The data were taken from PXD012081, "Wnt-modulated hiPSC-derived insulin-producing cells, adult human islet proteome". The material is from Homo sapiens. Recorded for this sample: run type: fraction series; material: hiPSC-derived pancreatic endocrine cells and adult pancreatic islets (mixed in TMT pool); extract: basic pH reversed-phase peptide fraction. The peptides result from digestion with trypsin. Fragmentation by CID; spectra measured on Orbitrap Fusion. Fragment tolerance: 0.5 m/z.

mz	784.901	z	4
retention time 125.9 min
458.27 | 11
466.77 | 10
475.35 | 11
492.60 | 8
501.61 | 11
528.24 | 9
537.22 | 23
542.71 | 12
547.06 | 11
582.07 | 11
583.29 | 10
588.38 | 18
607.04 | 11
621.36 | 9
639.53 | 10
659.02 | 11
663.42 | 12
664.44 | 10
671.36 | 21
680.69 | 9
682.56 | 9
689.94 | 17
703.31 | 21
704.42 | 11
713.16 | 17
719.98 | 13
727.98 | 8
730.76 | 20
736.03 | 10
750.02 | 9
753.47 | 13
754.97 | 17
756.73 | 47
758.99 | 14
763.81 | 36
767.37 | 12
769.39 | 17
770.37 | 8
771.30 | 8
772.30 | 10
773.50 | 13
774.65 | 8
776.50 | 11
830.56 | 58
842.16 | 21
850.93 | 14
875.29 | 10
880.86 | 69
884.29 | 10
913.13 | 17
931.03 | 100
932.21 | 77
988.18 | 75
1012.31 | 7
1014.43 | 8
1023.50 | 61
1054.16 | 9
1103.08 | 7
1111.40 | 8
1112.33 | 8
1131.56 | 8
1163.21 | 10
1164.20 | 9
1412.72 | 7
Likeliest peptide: (tmt)-SASLDN(deam)GGC(cam)ALTTFSVLEGEK(tmt)NNHR - 0.90
Formula: C126[13C]8H216N36[15N]2O46S | Monoisotopic mass: 3135.5661 Da | Matched intensity: 36% | Source protein: Sterol O-acyltransferase 1 (SOAT1, P35610) | Residues: 84-108 | Species: Homo sapiens
Annotation: 475.35 [b3]; 588.38 [b4]; 607.04 [y8(2+)]; 663.42 [y9(2+)]; 682.56 [y16(3+)]; 703.31 [b5]; 704.42 [b5 iso1]; 754.97 [y18(3+)]; 756.73 [y11(2+)]; 875.29 [b7]; 880.86 [y13(2+)]; 931.03 [y14(2+)]; 1023.50 [y16(2+)]; 1103.08 [y17(2+)]; 1111.40 [b20-H2O(2+)]; 1131.56 [y18(2+)]